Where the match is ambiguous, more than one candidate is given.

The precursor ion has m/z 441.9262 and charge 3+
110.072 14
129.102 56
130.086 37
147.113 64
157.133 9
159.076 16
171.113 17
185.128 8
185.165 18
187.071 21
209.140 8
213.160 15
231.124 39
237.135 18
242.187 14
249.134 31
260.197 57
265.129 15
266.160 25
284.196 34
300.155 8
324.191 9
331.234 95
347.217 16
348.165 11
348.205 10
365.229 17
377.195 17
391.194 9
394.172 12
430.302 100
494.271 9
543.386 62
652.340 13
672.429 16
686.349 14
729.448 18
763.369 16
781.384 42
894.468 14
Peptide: KHVETGEIVALK (high, 99%)
Molecular formula: C59H102N16O18
Theoretical neutral mass: 1322.7558 Da
Mass error: +0.7 ppm
Matched intensity: 89%
Bonds covered: 10 of 11
Ions assigned:
H immonium: 110.072
y1-H2O: 129.102
y1-NH3: 130.086
y1: 147.113
int AL-CO: 157.133
int TG: 159.076
int VA: 171.113
int AL: 185.128
int IV-CO: 185.165
int GE: 187.071
int HV-CO: 209.140
int IV: 213.160
int HV: 237.135
y2-H2O: 242.187
b2-NH3: 249.134
y2: 260.197
b2: 266.160
int IVA: 284.196
int GEI: 300.155
y3: 331.234
b3-H2O: 347.217
b3-NH3: 348.205
b3: 365.229
b7^2: 391.194
y4: 430.302
b4: 494.271
y5: 543.386
b6: 652.340
y6: 672.429
y7: 729.448
b7-H2O: 763.369
b7: 781.384
b8: 894.468

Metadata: Sample: Homo sapiens. Which fragmentation method? HCD.